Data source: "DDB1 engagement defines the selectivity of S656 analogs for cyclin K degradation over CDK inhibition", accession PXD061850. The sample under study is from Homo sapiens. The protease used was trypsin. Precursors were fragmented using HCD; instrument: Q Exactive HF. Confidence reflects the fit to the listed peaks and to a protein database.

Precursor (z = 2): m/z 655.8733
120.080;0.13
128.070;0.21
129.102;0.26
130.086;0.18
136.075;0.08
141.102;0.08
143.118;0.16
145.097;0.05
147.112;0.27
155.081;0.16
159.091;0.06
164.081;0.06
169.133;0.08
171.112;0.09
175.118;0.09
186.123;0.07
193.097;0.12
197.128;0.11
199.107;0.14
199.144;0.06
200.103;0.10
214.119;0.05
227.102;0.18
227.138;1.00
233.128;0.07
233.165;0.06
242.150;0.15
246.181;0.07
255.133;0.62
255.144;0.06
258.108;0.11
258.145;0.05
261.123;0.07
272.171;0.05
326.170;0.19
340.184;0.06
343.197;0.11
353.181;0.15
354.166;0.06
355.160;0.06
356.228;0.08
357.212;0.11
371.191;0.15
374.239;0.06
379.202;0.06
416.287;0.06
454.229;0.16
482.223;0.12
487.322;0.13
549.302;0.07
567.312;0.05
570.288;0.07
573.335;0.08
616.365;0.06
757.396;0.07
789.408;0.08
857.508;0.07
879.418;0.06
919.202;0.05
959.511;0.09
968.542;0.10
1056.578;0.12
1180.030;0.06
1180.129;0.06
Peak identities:
mz,ion
147.11,y1 +K
246.18,y2 +V
374.24,y3 +Q
487.32,y4 +L
616.37,y5 +E
857.51,y7 +LQ
255.13,b2 +(+26)-VE
326.17,b3 +A
454.23,b4 +Q
567.31,b5 +L
129.10,y1-18
130.09,y1-17
356.23,y3-18
357.21,y3-17
968.54,y8-17
549.30,b5-18
227.14,a2
200.10,int. AQ
242.15,int. QL
258.11,int. QE
353.18,int. LQE-18
371.19,int. LQE
Sequence: (+26)-VEAQLQELQVK
Confidence: good, 90%
Intensity explained: 53% | Backbone bonds with an ion: 9 of 10 | Precursor neutral mass: 1309.732 Da